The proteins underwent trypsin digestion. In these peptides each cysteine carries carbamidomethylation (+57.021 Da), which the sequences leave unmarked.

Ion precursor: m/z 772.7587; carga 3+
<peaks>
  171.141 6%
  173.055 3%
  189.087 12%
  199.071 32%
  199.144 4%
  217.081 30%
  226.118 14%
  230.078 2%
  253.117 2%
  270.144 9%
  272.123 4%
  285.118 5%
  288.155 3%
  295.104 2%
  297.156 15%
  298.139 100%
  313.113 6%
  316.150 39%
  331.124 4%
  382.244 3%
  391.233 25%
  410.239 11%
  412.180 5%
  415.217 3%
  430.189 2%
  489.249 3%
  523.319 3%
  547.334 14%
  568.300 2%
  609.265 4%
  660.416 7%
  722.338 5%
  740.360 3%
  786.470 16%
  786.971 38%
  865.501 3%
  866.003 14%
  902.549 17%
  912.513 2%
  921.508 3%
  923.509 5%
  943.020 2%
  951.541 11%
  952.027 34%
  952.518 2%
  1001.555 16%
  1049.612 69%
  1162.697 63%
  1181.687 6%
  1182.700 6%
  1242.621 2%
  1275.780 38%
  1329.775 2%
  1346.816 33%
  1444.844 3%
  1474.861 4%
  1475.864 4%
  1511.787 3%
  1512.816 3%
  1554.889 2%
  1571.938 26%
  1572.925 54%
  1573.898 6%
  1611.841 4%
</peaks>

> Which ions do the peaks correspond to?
[(173.055, "int GD"), (189.087, "a2"), (199.071, "b2-H2O"), (199.144, "int VV"), (217.081, "b2"), (226.118, "int PQ"), (230.078, "int GDG"), (272.123, "int VGD"), (288.155, "a3"), (297.156, "int PQA"), (298.139, "b3-H2O"), (316.150, "b3"), (331.124, "int GDGT"), (391.233, "y3"), (410.239, "int PQAL"), (415.217, "b4"), (523.319, "int PQALI"), (547.334, "y4"), (660.416, "y5"), (786.470, "y13(2+)"), (865.501, "y15(2+)"), (902.549, "y7"), (943.020, "y17-NH3(2+)"), (1049.612, "y8"), (1162.697, "y9"), (1275.780, "y10"), (1346.816, "y11"), (1554.889, "y13-NH3"), (1571.938, "y13")]

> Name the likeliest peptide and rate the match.
DTVVGDGTPQALIFELLRPFK
Match confidence: 0.99
Other candidates: -

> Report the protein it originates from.
SH3 domain-containing protein (SMACR_07376, A0A8S8ZRZ9), residues 1040 to 1060.